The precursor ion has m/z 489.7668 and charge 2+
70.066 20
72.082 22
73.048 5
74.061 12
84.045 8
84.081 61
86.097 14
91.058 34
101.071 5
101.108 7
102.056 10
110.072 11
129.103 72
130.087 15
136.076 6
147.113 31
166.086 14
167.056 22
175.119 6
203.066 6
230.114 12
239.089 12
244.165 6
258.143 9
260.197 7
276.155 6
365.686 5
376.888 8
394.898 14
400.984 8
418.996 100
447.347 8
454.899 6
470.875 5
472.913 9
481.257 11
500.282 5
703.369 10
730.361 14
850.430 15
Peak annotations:
147.113	y1 +K
276.155	y2 +E
850.430	y7
703.369	b6
129.103	y1-18
130.087	y1-17
258.143	y2-18
101.108	a1
481.257	precursor-17^2+
72.082	imm(V)
84.045	imm(E-18)
84.081	imm(K-17)
101.071	imm(Q)
102.056	imm(E)
Sequence: KFQEAVEK [highly likely, 90%]
Modifications: none
Calculated monoisotopic mass: 977.5182 Da
Cleavages seen: 3 of 7
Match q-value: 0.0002
Taxon: Homo sapiens
Order taken from the database: F2-V6

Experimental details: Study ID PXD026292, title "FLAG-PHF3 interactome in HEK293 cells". Sampled organism(s): Homo sapiens. Sample conditions: strain: HEK293T; material: cells (anti-FLAG immunoprecipitate); time: 48 h after transfection. The peptides result from digestion with trypsin. Instrument: Q Exactive, HCD.